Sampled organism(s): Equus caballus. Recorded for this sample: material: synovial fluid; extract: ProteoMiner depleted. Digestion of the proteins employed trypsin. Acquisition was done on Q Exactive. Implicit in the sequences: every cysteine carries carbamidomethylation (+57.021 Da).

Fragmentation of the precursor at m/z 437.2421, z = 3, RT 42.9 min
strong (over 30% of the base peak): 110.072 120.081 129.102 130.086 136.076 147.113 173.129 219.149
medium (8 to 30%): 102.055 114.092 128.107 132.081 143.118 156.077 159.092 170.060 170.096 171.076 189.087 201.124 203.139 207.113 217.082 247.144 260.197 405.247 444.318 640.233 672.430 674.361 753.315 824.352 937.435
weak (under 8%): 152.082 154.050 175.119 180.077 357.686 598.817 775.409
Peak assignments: 147.113 y1, 260.197 y2, 444.318 y4, 672.430 y6, 405.247 y7++, 598.817 y11++, 201.124 b2, 753.315 b7, 937.435 b9, 129.102 y1-H2O, 130.086 y1-NH3, 173.129 a2, 102.055 immonium E, 110.072 immonium H
First choice: ISENGHDIALIK
Confidence in the match: near certain
Chemical formula: C57H96N16O19 | Theoretical neutral mass: 1308.7038 Da | Precursor mass error: +0.5 ppm | Share of listed intensity explained: 52% | Bonds covered: 9 of 11 | Protein's organism: Equus caballus